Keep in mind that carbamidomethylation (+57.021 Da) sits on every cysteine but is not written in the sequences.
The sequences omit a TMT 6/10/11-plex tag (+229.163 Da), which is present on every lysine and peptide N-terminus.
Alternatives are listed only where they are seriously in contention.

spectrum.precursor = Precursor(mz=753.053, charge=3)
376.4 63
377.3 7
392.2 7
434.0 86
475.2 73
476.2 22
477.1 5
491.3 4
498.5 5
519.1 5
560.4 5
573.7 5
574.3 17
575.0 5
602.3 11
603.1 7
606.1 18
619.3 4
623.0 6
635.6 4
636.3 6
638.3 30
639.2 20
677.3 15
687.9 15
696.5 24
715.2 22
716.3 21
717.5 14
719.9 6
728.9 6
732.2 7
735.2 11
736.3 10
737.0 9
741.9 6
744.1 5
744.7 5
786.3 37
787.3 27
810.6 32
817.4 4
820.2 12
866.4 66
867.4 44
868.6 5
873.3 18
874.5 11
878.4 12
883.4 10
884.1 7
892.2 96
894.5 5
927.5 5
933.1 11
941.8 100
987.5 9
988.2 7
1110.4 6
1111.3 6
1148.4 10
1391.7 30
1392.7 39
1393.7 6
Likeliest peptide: LCVLASNCDEPMYVK
Confidence: high
Elemental formula: C92[13C]8H163N21[15N]2O29S3 | Monoisotopic mass: 2256.1358 Da | Backbone bonds with an ion: 13 of 14 | From protein: Small ribosomal subunit protein eS12 (Rps12, P63323) | Peptide ends: one end was not made by the enzyme | Order taken from the database: L1-C2
Peak labels:
376.4	y1
475.2	y2
638.3	y3
866.4	y5
434.0	y5^2
498.5	y6^2
1110.4	y7
635.6	y8^2
878.4	y13^2
602.3	b3
715.2	b4
786.3	b5
873.3	b6
987.5	b7
1391.7	b10
696.5	b10^2
744.7	b11^2
810.6	b12^2
892.2	b13^2
941.8	b14^2
574.3	b8^2 or a3
377.3	y1 M+1
476.2	y2 M+1
867.4	y5 M+1

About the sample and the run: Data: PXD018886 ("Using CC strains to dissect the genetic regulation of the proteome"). Organism: Mus musculus. Recorded for this sample: material: liver; strain: Collaborative Cross inbred strains (mixed); mixed: 10 Collaborative Cross mice of both sexes plus pooled reference channel. Cleaved with trypsin. Instrument used: Orbitrap Fusion Lumos. Fragmentation used: CID. MS2 resolution: low (0.5 m/z tolerance).